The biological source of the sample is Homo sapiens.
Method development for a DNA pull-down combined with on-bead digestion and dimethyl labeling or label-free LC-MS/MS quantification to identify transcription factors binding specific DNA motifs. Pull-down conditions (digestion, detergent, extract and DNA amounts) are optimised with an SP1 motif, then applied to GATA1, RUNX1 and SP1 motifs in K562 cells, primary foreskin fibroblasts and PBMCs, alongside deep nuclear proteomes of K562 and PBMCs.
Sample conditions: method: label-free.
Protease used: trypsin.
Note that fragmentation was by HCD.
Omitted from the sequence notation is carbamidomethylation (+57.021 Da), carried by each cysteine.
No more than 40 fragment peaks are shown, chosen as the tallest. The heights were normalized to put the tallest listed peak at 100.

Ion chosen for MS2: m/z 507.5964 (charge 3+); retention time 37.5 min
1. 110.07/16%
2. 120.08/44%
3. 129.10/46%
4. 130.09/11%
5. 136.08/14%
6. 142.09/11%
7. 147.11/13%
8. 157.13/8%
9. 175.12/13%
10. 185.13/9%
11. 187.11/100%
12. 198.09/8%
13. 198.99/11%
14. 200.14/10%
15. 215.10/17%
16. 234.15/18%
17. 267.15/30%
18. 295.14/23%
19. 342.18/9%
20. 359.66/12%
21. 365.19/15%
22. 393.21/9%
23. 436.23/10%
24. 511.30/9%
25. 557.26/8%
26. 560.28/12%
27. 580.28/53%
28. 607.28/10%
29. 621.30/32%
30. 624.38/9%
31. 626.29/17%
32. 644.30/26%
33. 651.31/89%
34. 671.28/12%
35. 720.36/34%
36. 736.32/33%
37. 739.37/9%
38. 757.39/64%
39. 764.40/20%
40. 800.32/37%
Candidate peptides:
1. KQGAGDSLIAGSAMSK	99%
Mods: none; Intensity explained: 41%; Neutral mass: 1519.767 Da; Order not shown by the fragments: K1-D6, G11-S12, A13-M14
Ions assigned: 147.11: y1, 234.15: y2, 436.23: y4, 580.28: y6, 651.31: y7, 764.40: y8, 557.26: b6, 644.30: b7, 757.39: b8, 129.10: y1-H2O, 130.09: y1-NH3, 626.29: b7-H2O, 739.37: b8-H2O